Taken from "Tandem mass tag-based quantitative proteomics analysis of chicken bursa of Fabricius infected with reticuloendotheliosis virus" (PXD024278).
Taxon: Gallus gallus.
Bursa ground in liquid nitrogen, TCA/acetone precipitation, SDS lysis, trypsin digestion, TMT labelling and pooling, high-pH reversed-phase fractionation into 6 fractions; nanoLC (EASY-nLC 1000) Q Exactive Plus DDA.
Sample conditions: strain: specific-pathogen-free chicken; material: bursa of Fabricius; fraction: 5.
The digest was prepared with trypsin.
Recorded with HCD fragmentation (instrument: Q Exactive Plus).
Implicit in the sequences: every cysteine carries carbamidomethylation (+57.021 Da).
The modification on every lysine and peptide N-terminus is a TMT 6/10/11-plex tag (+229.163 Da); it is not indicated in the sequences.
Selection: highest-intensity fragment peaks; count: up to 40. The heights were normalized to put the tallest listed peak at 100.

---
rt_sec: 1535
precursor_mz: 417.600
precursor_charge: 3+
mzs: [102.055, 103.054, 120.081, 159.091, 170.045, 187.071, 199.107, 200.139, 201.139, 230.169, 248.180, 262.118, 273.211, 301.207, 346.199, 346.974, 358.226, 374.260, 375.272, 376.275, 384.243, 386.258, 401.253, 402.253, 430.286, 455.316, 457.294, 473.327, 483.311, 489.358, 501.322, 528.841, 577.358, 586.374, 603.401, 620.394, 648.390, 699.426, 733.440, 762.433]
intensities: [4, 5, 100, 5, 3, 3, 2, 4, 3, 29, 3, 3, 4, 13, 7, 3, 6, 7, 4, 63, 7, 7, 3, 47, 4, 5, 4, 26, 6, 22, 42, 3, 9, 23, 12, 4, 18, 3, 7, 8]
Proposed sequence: ATVFNLK (0.99)
Modifications: only the fixed ones
Theoretical neutral mass: 1249.7800 Da
Cleavages seen: 6 of 6
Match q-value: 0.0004
Source protein: Eukaryotic translation initiation factor 2A (EIF2A, Q5ZKC1)
Protein positions: 299-305
Taxon: Gallus gallus
Precursor neutral mass: 1249.778 Da
Stretches of unproven order: none
Fragment assignments:
120.081: immonium F
376.275: y1
402.253: b2
501.322: b3
230.169: intact tag
473.327: a3
586.374: y3-NH3
489.358: y2
648.390: b4
301.207: b1
603.401: y3
762.433: b5
374.260: a2
384.243: b2-H2O
733.440: y4-NH3
483.311: b3-H2O
620.394: a4
273.211: a1
262.118: internal FN